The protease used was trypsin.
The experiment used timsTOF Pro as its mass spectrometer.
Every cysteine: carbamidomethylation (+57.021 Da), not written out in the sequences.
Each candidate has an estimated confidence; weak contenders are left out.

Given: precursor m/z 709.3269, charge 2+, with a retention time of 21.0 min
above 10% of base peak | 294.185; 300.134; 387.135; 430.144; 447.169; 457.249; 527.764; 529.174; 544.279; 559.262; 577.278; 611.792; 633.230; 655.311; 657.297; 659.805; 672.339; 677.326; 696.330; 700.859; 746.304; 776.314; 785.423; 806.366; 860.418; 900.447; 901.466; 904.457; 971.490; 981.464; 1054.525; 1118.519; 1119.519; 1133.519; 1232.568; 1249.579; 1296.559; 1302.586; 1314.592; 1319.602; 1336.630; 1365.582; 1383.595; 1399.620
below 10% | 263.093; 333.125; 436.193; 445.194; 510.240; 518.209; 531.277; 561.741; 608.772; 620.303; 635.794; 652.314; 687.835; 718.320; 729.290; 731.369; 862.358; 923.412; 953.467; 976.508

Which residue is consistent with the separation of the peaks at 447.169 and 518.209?
The residue mass of alanine (A) is 71.037, which matches the gap of 71.040.

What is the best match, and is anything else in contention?
NANM[Oxidation]ADIQSYFK
Confidence: 0.99

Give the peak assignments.
- y2, 294.185
- y3, 457.249
- y4, 544.279
- y5, 672.339
- y6, 785.423
- y7, 900.447
- y8, 971.490
- y9, 1118.519
- y10, 1232.568
- y11²⁺, 652.314
- b3, 300.134
- b4, 447.169
- b5, 518.209
- b6, 633.230
- b7, 746.304
- y5-NH3, 655.311
- y8-H2O, 953.467
- y9-CH4SO, 1054.525
- y11-CH4SO²⁺, 620.303
- b4-NH3, 430.144
- b7-NH3, 729.290
- a7, 718.320
- precursor-CH4SO²⁺, 677.326
- int. ANM[Oxidation], 333.125
- y9 iso1, 1119.519